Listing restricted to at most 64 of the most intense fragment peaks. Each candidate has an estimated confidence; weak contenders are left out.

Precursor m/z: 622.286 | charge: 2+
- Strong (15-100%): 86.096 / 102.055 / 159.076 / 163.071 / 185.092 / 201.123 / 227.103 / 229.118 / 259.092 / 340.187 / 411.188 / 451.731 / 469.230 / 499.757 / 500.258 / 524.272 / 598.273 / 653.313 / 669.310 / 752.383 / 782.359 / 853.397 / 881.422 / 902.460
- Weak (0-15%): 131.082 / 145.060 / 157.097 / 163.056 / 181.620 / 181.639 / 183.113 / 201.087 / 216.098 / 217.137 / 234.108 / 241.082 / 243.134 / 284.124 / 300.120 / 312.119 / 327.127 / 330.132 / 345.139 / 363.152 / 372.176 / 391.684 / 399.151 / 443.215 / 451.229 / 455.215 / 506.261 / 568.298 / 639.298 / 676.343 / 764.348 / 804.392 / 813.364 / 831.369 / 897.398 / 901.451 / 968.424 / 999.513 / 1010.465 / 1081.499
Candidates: {"LDPSPELEEASG": "secure, 99%"}
Modifications: none
Intensity explained: 50%
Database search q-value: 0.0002
Order not fixed by the main ion series: L1-D2, P3-S4, P5-E6, S11-G12
Ions assigned: 86.10: immonium L/I, 102.06: immonium E, 145.06: y2-H2O, 163.07: y2, 201.12: a2, 216.10: y3-H2O, 229.12: b2, 234.11: y3, 300.12: int. DPS, 312.12: int. EEA-H2O, 330.13: int. EEA, 340.19: int. PEL, 345.14: y4-H2O, 363.15: y4, 372.18: int. ELE, 411.19: int. PSPE, 443.22: int. LEEA, 469.23: int. PELE, 524.27: int. PSPEL, 598.27: int. PELEE, 639.30: b6, 653.31: int. PSPELE, 669.31: int. PELEEA, 752.38: b7, 813.36: y8-H2O, 831.37: y8, 881.42: b8, 1010.47: b9, 1081.50: b10

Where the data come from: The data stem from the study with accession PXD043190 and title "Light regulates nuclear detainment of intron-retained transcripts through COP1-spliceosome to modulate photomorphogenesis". The sample originates from Arabidopsis thaliana. Experimental condition: genotype: DCS2 overexpression (YFP tag); treatment: immunoprecipitation bait DCS2 (YFP tag). The peptides come from proteins digested with trypsin. The peptide ions were fragmented by HCD; the mass spectrometer was Orbitrap Fusion.